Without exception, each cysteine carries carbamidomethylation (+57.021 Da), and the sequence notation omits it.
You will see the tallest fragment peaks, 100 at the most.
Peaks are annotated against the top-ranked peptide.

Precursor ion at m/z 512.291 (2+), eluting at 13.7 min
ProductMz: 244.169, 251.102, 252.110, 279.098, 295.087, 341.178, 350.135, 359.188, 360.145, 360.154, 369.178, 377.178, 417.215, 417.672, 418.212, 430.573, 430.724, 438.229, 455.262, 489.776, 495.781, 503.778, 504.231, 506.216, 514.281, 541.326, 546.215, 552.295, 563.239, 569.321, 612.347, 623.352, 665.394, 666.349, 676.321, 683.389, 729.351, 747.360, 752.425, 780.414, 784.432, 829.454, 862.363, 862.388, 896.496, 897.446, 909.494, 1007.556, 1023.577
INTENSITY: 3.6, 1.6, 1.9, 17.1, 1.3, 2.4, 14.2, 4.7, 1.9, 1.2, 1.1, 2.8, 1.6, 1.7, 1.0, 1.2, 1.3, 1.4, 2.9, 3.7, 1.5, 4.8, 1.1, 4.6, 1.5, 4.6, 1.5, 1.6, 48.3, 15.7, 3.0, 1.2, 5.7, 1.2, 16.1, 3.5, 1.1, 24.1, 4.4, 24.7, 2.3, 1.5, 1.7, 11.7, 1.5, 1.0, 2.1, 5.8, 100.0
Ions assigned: no ion series assigned
Best candidate: not identified

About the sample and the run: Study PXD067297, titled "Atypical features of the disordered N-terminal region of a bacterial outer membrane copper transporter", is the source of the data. Sample: Caulobacter vibrioides NA1000. Conditions of this sample: strain: NA1000; medium: PYE. Protease used: trypsin. Spectra from timsTOF Pro.